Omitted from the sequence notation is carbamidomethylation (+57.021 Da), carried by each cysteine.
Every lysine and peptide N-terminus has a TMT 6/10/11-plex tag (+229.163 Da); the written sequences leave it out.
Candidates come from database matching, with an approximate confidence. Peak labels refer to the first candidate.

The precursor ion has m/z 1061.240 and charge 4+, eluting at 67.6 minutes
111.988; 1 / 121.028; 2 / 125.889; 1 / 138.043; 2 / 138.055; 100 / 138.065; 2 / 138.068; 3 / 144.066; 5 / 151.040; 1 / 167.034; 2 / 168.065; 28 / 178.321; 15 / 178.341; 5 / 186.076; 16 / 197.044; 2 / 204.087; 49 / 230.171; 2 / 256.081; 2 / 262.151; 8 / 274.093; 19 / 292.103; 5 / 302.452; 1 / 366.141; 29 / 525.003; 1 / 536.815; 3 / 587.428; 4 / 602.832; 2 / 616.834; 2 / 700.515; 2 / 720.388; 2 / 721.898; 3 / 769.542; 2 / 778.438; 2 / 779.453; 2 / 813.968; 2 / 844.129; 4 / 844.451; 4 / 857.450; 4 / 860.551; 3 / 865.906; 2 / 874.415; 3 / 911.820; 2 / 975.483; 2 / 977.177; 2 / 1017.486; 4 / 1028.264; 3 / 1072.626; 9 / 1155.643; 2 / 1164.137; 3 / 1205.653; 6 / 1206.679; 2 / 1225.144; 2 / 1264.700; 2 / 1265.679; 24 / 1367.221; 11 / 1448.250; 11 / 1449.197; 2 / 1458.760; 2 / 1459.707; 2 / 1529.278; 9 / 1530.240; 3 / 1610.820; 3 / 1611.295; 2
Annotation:
  138.055 HexNAc fragment oxonium
  204.087 HexNAc oxonium
  366.141 HexHexNAc oxonium
  168.065 HexNAc-2H2O oxonium
  1265.679 Y1^2
  274.093 NeuAc-H2O oxonium
  186.076 HexNAc-H2O oxonium
  1448.250 Y3^2
  1367.221 Y2^2
  1072.626 b5
  1529.278 Y4^2
  262.151 y2
  144.066 HexNAc fragment oxonium
  292.103 NeuAc oxonium
  844.129 Y1^3
  587.428 b1
  536.815 b5^2
  860.551 b3
  1164.137 Y0^2
  721.898 b8^2
  230.171 whole tag
  778.438 b9^2
  700.515 b2
  911.820 Y2^3
  616.834 b6^2
  813.968 b10^2
Top hit: KLCPDCPLLAPLN[Glycan:HexNAc4Hex5NeuAc1]DSR isolated at M+1, 0.90
Chemical formula: C168[13C]8H292N30[15N]2O82S2; Calculated mass: 4239.9313 Da; Bond coverage: 9 of 15

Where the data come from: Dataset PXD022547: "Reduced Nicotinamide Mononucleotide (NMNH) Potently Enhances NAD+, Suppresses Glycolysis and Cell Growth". Biological source: Homo sapiens. Recorded for this sample: material: cultured cells. The proteins were cleaved with trypsin. Acquisition: HCD on Orbitrap Fusion Lumos.